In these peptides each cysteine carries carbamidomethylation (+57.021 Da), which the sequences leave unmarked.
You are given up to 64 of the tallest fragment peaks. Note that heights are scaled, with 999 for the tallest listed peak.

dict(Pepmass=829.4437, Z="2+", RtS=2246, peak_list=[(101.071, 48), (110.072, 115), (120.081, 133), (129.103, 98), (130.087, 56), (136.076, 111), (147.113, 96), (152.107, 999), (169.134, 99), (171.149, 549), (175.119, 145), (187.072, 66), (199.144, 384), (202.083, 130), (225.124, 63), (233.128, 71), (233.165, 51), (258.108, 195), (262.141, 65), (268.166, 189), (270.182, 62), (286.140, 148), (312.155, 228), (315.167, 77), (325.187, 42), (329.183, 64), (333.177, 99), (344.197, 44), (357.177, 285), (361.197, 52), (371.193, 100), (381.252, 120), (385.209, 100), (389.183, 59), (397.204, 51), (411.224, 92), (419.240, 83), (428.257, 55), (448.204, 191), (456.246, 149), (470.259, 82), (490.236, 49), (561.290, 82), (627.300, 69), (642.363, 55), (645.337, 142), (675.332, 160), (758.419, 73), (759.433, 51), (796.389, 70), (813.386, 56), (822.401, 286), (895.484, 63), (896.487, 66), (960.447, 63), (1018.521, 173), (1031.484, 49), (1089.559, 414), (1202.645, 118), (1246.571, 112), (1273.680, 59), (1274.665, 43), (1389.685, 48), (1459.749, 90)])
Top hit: VVADAIAK[Crotonyl]FNIDADK
Confidence: near certain, 99%
Mods: crotonylation on K8; Calculated mass: 1656.8723 Da; Precursor error: +0.3 ppm; Matched intensity: 56%; Backbone bonds with an ion: 13 of 14; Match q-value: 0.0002; Source protein: Pyruvate dehydrogenase E1 component (aceE, P0AFG9); Organism: Escherichia coli; Stretches of unproven order: none
Peak identities: 120.08 imm. F | 129.10 y1-H2O | 130.09 y1-NH3 | 147.11 y1 | 171.15 a2 | 187.07 internal AD | 199.14 b2 | 258.11 internal ADA | 262.14 y2 | 268.17 internal AK[Crotonyl] | 270.18 b3 | 286.14 internal VAD | 315.17 y3-H2O | 333.18 y3 | 344.20 internal K[Crotonyl]F | 357.18 internal VADA | 371.19 internal ADAI | 381.25 internal IAK[Crotonyl] | 385.21 b4 | 448.20 y4 | 456.25 b5 | 561.29 y5 | 675.33 y6 | 822.40 y7 | 1018.52 y8 | 1089.56 y9 | 1202.65 y10 | 1273.68 y11 | 1459.75 y13

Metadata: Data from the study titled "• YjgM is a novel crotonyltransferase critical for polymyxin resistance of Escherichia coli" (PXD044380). organism=Escherichia coli. Conditions of this sample: material: whole-cell protein; genotype: wild type; extract: crotonyl-lysine peptide enrichment. Proteolytic enzyme: trypsin. The instrument was Q Exactive, and the fragmentation method was HCD.